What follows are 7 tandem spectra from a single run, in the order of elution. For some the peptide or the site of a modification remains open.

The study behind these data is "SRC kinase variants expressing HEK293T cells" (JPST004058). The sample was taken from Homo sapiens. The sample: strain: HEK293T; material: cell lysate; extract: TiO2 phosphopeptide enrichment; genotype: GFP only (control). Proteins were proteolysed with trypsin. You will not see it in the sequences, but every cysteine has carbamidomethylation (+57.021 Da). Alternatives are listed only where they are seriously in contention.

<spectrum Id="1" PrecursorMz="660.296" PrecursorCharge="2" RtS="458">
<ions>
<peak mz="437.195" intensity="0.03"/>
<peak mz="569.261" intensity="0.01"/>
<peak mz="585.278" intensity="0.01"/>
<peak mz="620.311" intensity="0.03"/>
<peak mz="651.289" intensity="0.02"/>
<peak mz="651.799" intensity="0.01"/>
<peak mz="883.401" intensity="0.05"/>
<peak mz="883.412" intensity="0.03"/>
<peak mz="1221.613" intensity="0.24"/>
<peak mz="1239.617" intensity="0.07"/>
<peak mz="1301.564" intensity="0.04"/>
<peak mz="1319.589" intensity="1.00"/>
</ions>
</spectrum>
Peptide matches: {"LRS(+79.97)PSNDSAHR": "uncertain, 60%"}
Annotated peaks: b3 (437.195), y5 (585.278), prec-H2O²⁺ (651.289), y8 (883.401), prec (1319.589)

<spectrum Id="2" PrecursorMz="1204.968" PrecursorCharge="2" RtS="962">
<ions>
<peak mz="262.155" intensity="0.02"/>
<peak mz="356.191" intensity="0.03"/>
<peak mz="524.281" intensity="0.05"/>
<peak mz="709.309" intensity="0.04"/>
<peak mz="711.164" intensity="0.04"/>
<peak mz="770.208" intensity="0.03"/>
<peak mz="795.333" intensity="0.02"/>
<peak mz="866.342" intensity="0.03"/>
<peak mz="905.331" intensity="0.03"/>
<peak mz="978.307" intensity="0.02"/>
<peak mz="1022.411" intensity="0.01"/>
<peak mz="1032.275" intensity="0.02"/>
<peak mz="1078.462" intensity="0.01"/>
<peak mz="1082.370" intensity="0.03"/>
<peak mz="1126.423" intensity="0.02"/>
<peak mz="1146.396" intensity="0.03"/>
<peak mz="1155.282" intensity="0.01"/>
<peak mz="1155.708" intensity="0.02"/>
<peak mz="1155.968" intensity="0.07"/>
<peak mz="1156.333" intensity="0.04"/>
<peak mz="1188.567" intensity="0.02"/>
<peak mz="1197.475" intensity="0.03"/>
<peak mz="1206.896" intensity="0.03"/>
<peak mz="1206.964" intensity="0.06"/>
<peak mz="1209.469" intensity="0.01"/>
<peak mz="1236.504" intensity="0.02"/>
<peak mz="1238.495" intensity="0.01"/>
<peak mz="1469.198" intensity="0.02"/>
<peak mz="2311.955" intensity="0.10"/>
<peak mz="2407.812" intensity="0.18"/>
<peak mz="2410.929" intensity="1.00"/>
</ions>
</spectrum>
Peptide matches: {"T(+79.97)QEISRPNS(+79.97)PSEGEGESSDSR": "outside chance, 35%", "TQEIS(+79.97)RPNS(+79.97)PSEGEGESSDSR": "outside chance, 20%"}
The site of the modification is ambiguous.
Annotated peaks under the best match: y2 (262.155), b6 (795.333), y8 (866.342), prec-H3PO4²⁺ (1155.968), y12 (1236.504)

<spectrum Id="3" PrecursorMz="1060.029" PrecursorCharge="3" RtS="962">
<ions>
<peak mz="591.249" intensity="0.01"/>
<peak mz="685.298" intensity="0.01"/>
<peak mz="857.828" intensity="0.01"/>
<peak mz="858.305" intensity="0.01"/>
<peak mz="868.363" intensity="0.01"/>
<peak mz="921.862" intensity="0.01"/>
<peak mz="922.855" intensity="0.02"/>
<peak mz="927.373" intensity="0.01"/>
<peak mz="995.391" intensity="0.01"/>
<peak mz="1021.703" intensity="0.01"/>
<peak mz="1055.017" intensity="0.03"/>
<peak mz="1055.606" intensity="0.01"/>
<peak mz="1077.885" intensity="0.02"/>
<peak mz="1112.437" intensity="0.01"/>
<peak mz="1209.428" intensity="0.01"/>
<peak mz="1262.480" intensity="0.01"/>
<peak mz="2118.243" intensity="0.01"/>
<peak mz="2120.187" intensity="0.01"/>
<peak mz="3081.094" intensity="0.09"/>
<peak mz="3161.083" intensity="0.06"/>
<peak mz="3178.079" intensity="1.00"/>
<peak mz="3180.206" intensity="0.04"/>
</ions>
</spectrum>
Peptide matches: unassigned

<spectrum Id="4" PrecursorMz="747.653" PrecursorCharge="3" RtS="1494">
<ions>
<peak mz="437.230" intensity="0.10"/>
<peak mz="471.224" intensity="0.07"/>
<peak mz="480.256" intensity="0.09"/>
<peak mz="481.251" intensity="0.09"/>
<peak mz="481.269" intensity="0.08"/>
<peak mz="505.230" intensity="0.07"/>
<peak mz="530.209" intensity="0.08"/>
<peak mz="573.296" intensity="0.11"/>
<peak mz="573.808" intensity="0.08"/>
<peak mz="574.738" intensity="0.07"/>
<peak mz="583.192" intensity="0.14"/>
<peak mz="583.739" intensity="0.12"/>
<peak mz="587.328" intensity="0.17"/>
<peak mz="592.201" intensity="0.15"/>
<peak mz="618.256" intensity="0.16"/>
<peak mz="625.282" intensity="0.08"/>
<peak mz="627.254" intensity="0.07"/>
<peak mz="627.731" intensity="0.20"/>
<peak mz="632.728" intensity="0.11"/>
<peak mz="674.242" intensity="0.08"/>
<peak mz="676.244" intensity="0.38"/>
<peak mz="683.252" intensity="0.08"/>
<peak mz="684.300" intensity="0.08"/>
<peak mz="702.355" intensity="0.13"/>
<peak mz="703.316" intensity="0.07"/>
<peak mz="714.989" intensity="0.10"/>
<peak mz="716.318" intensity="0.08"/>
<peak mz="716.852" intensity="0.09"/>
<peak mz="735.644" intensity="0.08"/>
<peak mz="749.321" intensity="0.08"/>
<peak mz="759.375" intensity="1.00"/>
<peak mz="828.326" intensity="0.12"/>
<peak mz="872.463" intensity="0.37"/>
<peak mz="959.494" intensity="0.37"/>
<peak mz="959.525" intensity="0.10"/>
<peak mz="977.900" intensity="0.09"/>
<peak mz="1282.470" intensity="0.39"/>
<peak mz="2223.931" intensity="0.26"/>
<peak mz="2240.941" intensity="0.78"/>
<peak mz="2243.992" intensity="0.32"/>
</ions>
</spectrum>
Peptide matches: {"SSGGS(+79.97)EHSTEGSVSLGDGQLNR": "outside chance, 20%", "SS(+79.97)GGSEHSTEGSVSLGDGQLNR": "outside chance, 20%", "S(+79.97)SGGSEHSTEGSVSLGDGQLNR": "outside chance, 20%", "SSGGSEHS(+79.97)TEGSVSLGDGQLNR": "outside chance, 15%"}
The site of the modification is ambiguous.
Annotated peaks under the best match: y9²⁺ (480.256), y11²⁺ (573.296), b12-H2O²⁺ (583.192), y5 (587.328), b12²⁺ (592.201), b13-H2O²⁺ (632.728), b14-H2O²⁺ (676.244), y6 (702.355), prec-H3PO4³⁺ (714.989), y14²⁺ (716.852), y7 (759.375), y8 (872.463), y9 (959.494), b13 (1282.470), prec (2240.941)

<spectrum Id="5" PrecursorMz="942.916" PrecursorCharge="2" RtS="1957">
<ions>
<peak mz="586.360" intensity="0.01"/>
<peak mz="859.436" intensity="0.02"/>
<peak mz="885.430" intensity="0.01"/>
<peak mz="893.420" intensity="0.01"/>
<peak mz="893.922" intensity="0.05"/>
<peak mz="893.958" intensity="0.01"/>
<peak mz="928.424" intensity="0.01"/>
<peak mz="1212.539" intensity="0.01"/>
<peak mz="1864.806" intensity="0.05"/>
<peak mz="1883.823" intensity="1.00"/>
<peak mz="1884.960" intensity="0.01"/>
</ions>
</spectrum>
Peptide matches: {"KQEAESWS(+79.97)PDACLGVK": "uncertain, 45%", "KQEAES(+79.97)WSPDACLGVK": "outside chance, 15%"}
The site of the modification is ambiguous.
Annotated peaks under the best match: y8 (859.436), prec-H3PO4²⁺ (893.922), b8-H3PO4 (928.424)

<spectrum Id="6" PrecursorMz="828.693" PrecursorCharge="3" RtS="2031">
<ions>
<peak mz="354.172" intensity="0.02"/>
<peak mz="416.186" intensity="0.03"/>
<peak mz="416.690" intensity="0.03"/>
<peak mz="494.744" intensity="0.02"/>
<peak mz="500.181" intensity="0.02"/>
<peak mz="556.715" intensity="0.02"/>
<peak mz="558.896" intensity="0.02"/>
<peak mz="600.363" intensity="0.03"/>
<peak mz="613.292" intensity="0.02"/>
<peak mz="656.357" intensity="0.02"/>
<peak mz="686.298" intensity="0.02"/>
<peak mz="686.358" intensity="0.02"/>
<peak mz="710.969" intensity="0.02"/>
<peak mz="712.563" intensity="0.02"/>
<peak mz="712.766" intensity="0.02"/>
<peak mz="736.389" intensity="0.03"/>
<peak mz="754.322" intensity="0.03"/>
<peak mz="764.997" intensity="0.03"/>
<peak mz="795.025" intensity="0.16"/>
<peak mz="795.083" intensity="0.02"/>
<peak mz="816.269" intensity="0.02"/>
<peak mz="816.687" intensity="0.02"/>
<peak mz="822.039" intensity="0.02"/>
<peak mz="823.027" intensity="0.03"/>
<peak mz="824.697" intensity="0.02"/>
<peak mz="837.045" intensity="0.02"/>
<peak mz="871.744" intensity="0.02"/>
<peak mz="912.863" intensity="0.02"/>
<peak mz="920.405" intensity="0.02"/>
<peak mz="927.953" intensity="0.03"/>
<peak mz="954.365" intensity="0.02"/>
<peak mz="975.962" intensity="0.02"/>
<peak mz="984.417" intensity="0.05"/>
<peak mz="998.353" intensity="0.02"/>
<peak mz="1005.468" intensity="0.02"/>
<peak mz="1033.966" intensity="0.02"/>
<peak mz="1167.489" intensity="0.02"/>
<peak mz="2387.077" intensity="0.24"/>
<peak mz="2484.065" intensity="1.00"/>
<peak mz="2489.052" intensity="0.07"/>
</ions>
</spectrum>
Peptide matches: {"(-17.03)-QLEYQQLEDDKLS(+79.97)QKS(+79.97)SSSK": "outside chance, 15%", "(-17.03)-QLEYQQLEDDKLS(+79.97)QKSS(+79.97)SSK": "outside chance, 15%", "(-17.03)-QLEYQQLEDDKLS(+79.97)QKSSSS(+79.97)K": "outside chance, 15%", "(-17.03)-QLEYQQLEDDKLS(+79.97)QKSSS(+79.97)SK": "outside chance, 15%"}
The site of the modification is ambiguous.
Annotated peaks under the best match: b3 (354.172), y7²⁺ (416.186), y7²⁺ 13C (416.690), y12-H3PO4²⁺ (686.298), prec-NH3³⁺ (823.027), y15²⁺ (920.405), y16²⁺ (984.417), y8 (998.353), prec (2484.065)

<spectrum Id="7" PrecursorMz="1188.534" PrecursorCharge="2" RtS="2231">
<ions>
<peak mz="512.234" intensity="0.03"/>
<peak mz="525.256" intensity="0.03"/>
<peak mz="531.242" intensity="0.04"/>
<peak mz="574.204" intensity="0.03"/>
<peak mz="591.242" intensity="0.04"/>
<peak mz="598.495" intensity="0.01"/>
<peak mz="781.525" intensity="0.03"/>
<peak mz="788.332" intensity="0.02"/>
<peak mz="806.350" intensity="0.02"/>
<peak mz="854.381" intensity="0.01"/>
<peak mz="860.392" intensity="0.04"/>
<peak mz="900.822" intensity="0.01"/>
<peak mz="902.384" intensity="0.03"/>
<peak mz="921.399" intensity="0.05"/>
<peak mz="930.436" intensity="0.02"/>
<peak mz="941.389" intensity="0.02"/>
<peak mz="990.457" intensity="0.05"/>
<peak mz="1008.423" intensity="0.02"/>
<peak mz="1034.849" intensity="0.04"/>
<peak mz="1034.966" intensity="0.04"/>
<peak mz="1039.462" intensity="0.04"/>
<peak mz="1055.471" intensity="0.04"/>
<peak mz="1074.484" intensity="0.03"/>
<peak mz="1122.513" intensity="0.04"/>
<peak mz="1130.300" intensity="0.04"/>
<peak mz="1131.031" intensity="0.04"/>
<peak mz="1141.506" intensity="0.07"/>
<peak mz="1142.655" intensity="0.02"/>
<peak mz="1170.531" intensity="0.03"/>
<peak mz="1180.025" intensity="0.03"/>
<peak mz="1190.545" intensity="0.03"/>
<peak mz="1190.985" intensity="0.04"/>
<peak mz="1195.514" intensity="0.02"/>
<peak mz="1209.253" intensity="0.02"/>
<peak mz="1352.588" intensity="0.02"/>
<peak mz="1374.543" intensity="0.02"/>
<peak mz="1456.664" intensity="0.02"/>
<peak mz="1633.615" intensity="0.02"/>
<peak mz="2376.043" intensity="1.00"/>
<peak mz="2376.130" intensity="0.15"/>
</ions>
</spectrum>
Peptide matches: {"EVATEEFNSDISLSDNTT(+79.97)PVK": "uncertain, 55%", "EVATEEFNSDISLS(+79.97)DNTTPVK": "outside chance, 15%", "EVATEEFNSDISLSDNT(+79.97)TPVK": "outside chance, 15%"}
The site of the modification is ambiguous.
Annotated peaks under the best match: b5-H2O (512.234), b7-H2O (788.332), b7 (806.350), y7 (854.381), b8-H2O (902.384), y8 (941.389), y19²⁺ (1074.484), y10 (1141.506), prec-NH3²⁺ (1180.025), y12-NH3 (1352.588), y13 (1456.664), prec (2376.043)